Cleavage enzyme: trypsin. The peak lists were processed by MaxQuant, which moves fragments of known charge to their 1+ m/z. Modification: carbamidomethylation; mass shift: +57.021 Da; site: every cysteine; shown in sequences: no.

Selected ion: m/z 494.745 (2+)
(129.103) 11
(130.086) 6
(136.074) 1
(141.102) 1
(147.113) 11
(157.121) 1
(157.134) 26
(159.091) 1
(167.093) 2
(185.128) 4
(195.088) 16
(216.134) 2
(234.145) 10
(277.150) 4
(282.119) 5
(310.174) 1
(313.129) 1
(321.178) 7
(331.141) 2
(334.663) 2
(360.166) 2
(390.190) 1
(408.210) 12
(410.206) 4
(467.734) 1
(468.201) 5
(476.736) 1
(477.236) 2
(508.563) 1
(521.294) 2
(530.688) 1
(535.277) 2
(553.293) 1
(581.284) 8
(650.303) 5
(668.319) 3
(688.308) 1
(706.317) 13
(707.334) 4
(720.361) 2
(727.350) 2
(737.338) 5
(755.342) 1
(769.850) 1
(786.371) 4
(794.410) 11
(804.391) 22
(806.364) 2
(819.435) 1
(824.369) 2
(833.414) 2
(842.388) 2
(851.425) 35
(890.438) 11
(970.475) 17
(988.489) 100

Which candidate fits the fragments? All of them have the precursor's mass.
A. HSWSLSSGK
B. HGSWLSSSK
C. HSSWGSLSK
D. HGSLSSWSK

Answer: B (HGSWLSSSK). Series b and y, matched ions: 3 for A, 15 for B, 5 for C and 8 for D.

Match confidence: firm, 99%
Assigned peaks:
y1-H2O	129.103
y1-NH3	130.086
y1	147.113
Imm-W	159.091
a2	167.093
b2	195.088
y2-H2O	216.134
y2	234.145
b3	282.119
internal GSW-H2O	313.129
y3	321.178
internal GSW	331.141
b6++	334.663
y4	408.210
b4	468.201
y5	521.294
a5	553.293
b5	581.284
b6-H2O	650.303
b6	668.319
a7	727.350
b7-H2O	737.338
b7	755.342
y7	794.410
b8-H2O	824.369
y8-H2O	833.414
b8	842.388
y8	851.425
prec	988.489